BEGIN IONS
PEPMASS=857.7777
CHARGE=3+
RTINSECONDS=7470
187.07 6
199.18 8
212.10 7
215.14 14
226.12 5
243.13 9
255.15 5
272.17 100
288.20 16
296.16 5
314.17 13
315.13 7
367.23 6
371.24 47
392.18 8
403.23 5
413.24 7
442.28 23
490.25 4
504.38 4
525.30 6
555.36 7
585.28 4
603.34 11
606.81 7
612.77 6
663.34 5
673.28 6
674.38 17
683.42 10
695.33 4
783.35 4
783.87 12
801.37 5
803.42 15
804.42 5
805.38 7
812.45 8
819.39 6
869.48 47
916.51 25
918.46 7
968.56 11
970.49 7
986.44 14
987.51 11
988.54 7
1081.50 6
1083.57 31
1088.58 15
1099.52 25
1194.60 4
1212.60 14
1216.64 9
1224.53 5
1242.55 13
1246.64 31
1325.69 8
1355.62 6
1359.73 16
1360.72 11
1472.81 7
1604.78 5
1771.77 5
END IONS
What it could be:
1. EIAVGDSEGQIIIYDVGEQIAVPR: very strong, 99%
PTMs: none
Formula: C113H183N29O39
Calculated monoisotopic mass: 2570.3228 Da
Error: -4.5 ppm
Bond coverage: 18 of 23
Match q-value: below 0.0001
Protein: Cytoplasmic dynein 1 intermediate chain 2 (Dync1i2, A0A8C2LAW3)
Fragment matches:
int. EG 187.07
a2 215.14
b2 243.13
y2-NH3 255.15
y2 272.17
b3-H2O 296.16
b3 314.17
int. EGQ 315.13
y3 371.24
int. IYD 392.18
b4 413.24
y4 442.28
y5 555.36
b6 585.28
y6 683.42
b8-H2O 783.35
b8 801.37
y7 812.45
y8 869.48
y9 968.56
b10 986.44
b11-H2O 1081.50
y10 1083.57
b11 1099.52
b12-H2O 1194.60
b12 1212.60
y11 1246.64
b13 1325.69
y12 1359.73
y13 1472.81
Likely co-fragmented peptide: VPQTVVDDEDSGLQTALEASLDLR [z=3] - y2 288.20, y3 403.23, b5 525.30, y5 603.34, y6 674.38, y7 803.42, y8 916.51, y11 1216.64, b12 1242.55, b13 1355.62

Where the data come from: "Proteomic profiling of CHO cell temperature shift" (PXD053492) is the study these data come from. The sample comes from Cricetulus griseus. The digest was prepared with trypsin. Run on Orbitrap Eclipse, fragmented with HCD.